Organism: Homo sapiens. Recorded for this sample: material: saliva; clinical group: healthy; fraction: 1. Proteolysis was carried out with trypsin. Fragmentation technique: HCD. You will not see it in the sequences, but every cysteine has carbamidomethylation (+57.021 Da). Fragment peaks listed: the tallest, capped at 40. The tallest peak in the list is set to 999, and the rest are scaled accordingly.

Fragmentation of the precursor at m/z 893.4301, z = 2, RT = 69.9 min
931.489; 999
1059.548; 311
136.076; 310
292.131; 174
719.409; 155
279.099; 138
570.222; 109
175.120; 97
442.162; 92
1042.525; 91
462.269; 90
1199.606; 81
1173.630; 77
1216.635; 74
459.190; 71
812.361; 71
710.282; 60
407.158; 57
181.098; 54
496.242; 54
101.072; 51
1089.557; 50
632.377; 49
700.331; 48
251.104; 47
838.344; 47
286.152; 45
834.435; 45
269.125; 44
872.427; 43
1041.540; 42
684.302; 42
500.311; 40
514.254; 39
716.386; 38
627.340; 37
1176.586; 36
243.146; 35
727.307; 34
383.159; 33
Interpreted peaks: 175.120 is y1+; 462.269 is y4+; 632.377 is y6+; 719.409 is y7+; 834.435 is y8+; 931.489 is y9+; 1059.548 is y10+; 1216.635 is y11+; 279.099 is b2+; 442.162 is b3+; 570.222 is b4+; 727.307 is b5+; 1041.540 is y10-H2O+; 1042.525 is y10-NH3+; 1199.606 is y11-NH3+; 710.282 is b5-NH3+; 838.344 is b6-NH3+; 251.104 is a2+; 286.152 is QR(cit) internal; 292.131 is YQ internal; 407.158 is DYQ internal; 101.072 is Imm-Q; 136.076 is Imm-Y
Putative IDs: {"YDYQR(cit)QPDSGISSIR": "high"}
Chemical formula: C76H116N22O28; Theoretical neutral mass: 1784.8329 Da; Mass error: +7.1 ppm; Protein's organism: Homo sapiens; Measured neutral mass: 1784.846 Da